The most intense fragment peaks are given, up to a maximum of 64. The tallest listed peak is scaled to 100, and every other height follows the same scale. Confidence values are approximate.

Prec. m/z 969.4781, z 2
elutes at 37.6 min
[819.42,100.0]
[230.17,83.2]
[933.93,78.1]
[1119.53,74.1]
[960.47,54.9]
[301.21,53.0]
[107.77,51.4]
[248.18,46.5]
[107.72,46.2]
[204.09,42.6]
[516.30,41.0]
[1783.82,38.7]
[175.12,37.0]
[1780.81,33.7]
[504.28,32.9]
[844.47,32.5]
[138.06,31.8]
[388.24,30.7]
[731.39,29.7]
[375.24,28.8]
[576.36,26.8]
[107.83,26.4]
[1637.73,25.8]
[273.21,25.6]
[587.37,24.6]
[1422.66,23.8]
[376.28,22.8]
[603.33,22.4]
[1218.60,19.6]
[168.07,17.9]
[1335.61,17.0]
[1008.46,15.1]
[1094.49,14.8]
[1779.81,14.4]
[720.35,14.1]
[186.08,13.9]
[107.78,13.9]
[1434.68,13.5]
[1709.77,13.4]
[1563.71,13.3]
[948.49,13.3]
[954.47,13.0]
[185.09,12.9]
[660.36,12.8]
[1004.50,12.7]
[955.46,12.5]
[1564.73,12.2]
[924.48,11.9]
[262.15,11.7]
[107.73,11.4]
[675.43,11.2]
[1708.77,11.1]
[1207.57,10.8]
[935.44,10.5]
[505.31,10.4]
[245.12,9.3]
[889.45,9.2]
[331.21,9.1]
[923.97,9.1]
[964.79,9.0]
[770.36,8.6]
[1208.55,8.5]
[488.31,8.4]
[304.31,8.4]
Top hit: (tmt)-ASQSGALC(cam)DVSEELSR (99%)
Monoisotopic mass: 1936.9363 Da | Share of listed intensity explained: 53% | Bonds covered: 14 of 15 | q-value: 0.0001 | Measured neutral mass: 1936.942 Da
Fragment annotation: 819.42 (y7) | 230.17 (whole tag) | 1119.53 (b9) | 960.47 (precursor-H2O 2+) | 301.21 (b1) | 516.30 (b3) | 175.12 (y1) | 504.28 (y4) | 844.47 (b7) | 388.24 (b2) | 731.39 (b6) | 375.24 (y3) | 1637.73 (y15) | 273.21 (a1) | 1422.66 (y13) | 603.33 (b4) | 1218.60 (b10) | 1335.61 (y12) | 1094.49 (y9) | 720.35 (y6) | 1434.68 (b12) | 1563.71 (b13) | 660.36 (b5) | 1004.50 (b8) | 262.15 (y2) | 1207.57 (y10) | 245.12 (y2-NH3) | 488.31 (a3)

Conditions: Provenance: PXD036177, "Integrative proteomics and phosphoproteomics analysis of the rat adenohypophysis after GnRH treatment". Sampled organism(s): Rattus norvegicus. Recorded for this sample: material: adenohypophysis; multiplexed conditions: negative control and GnRH (gonadorelin) treated. Digestion enzyme: trypsin. MS/MS on Q Exactive HF, fragmentation by HCD.